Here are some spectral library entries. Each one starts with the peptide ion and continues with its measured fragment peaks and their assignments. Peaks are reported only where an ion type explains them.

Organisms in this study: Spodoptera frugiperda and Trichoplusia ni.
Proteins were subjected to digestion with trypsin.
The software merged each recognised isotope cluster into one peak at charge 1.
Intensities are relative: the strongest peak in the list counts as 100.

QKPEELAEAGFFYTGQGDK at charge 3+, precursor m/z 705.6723
120.0810; 69% [b2-H2O^2+]
129.1025; 18% [y1-H2O]
130.0866; 3% [y1-NH3]
136.0755; 14% [Imm-Y]
147.1126; 5% [y1]
201.0876; 4% [internal AE]
227.1021; 12% [internal PE]
239.1491; 5% [b2-H2O]
240.1327; 6% [b2-NH3]
262.1401; 4% [y2]
265.1191; 3% [internal YT]
276.1349; 2% [internal AGF]
319.1607; 12% [y3]
356.1446; 18% [internal PEE]
458.2168; 4% [y8^2+]
463.2363; 5% [b8^2+]
504.2408; 32% [y5]
540.2690; 4% [internal PEELA]
605.2899; 62% [y6]
669.3063; 6% [internal PEELAE]
708.3629; 5% [b6-NH3]
768.3541; 100% [y7]
778.4008; 14% [b7-H2O]
796.4161; 4% [b7]
797.3843; 4% [b14-H2O^2+]
908.4413; 11% [b8-NH3]
915.4213; 79% [y8]
925.4637; 14% [b8]
1035.5118; 5% [b10-H2O]
1036.5020; 10% [b10-NH3]
1053.5197; 16% [b10]
1062.4888; 16% [y9]
1119.5068; 56% [y10]
1190.5554; 21% [y11]
Match confidence: almost certain

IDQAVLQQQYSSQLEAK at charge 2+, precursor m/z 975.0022
147.1130; 8% [y1]
200.1013; 8% [internal QA]
218.1498; 10% [y2]
229.1189; 13% [b2]
244.0948; 10% [internal DQ]
315.1286; 52% [internal DQA]
329.1828; 12% [a3]
357.1756; 67% [b3]
414.1986; 29% [internal DQAV]
428.2115; 53% [b4]
460.2816; 12% [y4]
527.2827; 33% [b5]
588.3367; 12% [y5]
675.3746; 13% [y6]
762.4067; 31% [y7]
925.4537; 41% [y8]
1036.4951; 9% [y9-NH3]
1053.5280; 14% [y9]
1164.5557; 27% [y10-NH3]
1181.5874; 38% [y10]
1292.6121; 42% [y11-NH3]
1309.6421; 42% [y11]
1405.6978; 10% [y12-NH3]
1422.7136; 100% [y12]
1521.7855; 32% [y13]
Match confidence: almost certain

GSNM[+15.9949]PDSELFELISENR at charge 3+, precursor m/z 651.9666
120.0809; 47% [Imm-F]
175.1189; 11% [y1]
277.1202; 10% [internal FE]
289.1629; 24% [y2]
418.2037; 8% [y3]
505.2361; 85% [y4]
618.3194; 100% [y5]
731.4070; 48% [y6]
834.2995; 6% [b8]
860.4431; 39% [y7]
929.3600; 7% [b9-H2O]
930.3541; 9% [b9-NH3]
947.3798; 22% [b9]
1007.5253; 10% [y8]
1094.4385; 7% [b10]
1223.4674; 7% [b11]
Match confidence: almost certain

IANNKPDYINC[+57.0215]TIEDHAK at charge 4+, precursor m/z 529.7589
129.1022; 17% [y1-H2O]
133.0426; 19% [Imm-C(cam)]
136.0756; 30% [Imm-Y]
147.1121; 5% [y1]
157.1333; 30% [a2]
185.1283; 24% [b2]
186.0859; 6% [internal AN]
213.0885; 6% [internal PD]
218.1503; 7% [y2]
324.1304; 7% [internal DHA]
355.2080; 19% [y3]
376.1513; 9% [internal PDY]
470.2359; 10% [y4]
487.2257; 6% [y8^2+]
506.2738; 9% [b9-H2O^2+]
581.2634; 9% [y5-H2O]
599.2795; 79% [y5]
712.3627; 100% [y6]
779.8469; 13% [y13-NH3^2+]
813.4078; 43% [y7]
916.4548; 23% [b8]
973.4442; 30% [y8]
1087.4860; 49% [y9]
Match confidence: almost certain